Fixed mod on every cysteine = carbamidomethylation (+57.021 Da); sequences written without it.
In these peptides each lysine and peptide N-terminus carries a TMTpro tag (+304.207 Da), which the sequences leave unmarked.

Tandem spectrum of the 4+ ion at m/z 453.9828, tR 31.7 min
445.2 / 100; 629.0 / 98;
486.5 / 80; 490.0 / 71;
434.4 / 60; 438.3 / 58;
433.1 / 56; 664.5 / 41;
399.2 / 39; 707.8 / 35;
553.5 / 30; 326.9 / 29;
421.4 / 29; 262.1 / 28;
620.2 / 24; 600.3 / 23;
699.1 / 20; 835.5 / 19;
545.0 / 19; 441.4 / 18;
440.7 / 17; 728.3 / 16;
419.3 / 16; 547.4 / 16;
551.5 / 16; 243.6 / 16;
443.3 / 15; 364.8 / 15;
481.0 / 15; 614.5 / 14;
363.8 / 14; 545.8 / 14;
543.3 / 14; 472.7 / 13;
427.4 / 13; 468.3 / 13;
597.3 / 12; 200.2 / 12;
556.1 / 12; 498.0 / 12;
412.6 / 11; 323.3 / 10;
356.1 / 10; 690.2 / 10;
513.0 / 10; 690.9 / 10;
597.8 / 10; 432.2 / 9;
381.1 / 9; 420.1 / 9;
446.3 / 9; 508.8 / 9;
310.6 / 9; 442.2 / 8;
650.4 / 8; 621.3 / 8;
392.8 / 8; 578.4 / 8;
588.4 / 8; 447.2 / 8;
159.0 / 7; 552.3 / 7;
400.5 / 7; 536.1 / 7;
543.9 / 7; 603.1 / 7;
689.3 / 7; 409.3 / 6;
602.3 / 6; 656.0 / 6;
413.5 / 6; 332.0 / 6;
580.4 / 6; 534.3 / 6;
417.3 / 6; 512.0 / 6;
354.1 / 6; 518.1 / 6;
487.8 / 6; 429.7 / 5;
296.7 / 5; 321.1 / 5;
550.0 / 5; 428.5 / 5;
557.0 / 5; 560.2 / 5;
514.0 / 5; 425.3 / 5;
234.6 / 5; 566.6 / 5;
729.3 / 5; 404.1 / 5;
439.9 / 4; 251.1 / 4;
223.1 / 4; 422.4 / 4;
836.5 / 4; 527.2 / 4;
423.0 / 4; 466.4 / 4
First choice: EWSQHINGASHSR
Est. probability: 0.99
Modified residues: only the fixed ones
Chemical formula: C71[13C]7H118N24[15N]2O24
Calculated mass: 1811.8988 Da
Explained intensity: 41%
Backbone bonds with an ion: 9 of 12
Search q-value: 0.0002
From protein: Matrin-3 (Matr3, Q8K310)
Position in protein: 305-317
Precursor neutral mass: 1811.902 Da
Order not fixed by the main ion series: W2-Q4, S12-R13
Ion assignments: 262.1 y2, 399.2 y3, 486.5 y4, 614.5 y6, 728.3 y7, 364.8 y7^2, 421.4 y8^2, 490.0 y9^2, 434.4 b1, 835.5 b4, 543.3 b6^2, 600.3 b7^2, 629.0 b8^2, 664.5 b9^2, 707.8 b10^2, 689.3 b3-18, 243.6 y4^2 or y7^3, 597.3 y11^2 or y6-17, 159.0 imm W, 729.3 y7 iso1, 836.5 b4 iso1

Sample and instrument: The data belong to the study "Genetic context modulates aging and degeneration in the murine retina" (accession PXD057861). The sample comes from Mus musculus. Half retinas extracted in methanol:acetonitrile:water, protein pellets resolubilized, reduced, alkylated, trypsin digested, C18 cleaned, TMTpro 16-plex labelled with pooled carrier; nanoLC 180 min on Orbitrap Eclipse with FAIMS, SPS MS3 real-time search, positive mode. Sample details: material: retina; mixed conditions: nine mouse strains at 4, 12 and 18 months, both sexes, plus pooled carrier channel. Peptides were produced with trypsin as the protease. Recorded with CID fragmentation (instrument: Orbitrap Eclipse). Fragments were measured at unit resolution, so match them within 0.5 m/z.